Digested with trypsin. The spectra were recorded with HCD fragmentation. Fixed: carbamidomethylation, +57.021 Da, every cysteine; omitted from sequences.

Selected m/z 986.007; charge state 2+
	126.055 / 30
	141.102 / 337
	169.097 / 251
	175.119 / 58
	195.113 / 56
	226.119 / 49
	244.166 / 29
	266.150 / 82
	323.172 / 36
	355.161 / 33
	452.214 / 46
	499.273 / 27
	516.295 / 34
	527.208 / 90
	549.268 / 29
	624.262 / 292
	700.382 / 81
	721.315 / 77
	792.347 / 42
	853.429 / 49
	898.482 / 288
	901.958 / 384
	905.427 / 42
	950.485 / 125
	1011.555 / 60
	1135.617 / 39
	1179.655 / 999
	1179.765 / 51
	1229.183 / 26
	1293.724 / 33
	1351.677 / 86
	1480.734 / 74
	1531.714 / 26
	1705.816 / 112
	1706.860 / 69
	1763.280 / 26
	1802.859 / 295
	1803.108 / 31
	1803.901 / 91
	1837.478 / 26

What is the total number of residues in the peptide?
Peptide length = 19 residues.

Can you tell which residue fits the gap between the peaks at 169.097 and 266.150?
The separation is 97.053, consistent with proline (P) at residue mass 97.053.

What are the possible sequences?
APPPQEGDPALPTPSPMLR, 99%

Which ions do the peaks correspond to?
a2 (141.102), b2 (169.097), y1 (175.119), int(PP) (195.113), int(PQ) (226.119), b3 (266.150), int(PPQ) (323.172), int(PQE) (355.161), int(PPQE) (452.214), y4-NH3 (499.273), y4 (516.295), int(PQEGD) (527.208), int(PPPQE) (549.268), int(PPQEGD) (624.262), y6 (700.382), b8 (792.347), y16++ (853.429), y8 (898.482), y17++ (901.958), y18++ (950.485), y9 (1011.555), y11 (1179.655), y14 (1480.734)

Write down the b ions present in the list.
b2, b3 and b8.

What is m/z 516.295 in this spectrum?
m/z 516.295 corresponds to y4, i.e. the last 4 residues (PMLR), charge 1+.

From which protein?
Adhesion G protein-coupled receptor A2 (ADGRA2, Q96PE1), residues 868 to 886.

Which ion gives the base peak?
That peak, m/z 1179.655, is y11: the last 11 residues (PALPTPSPMLR), charge 1+.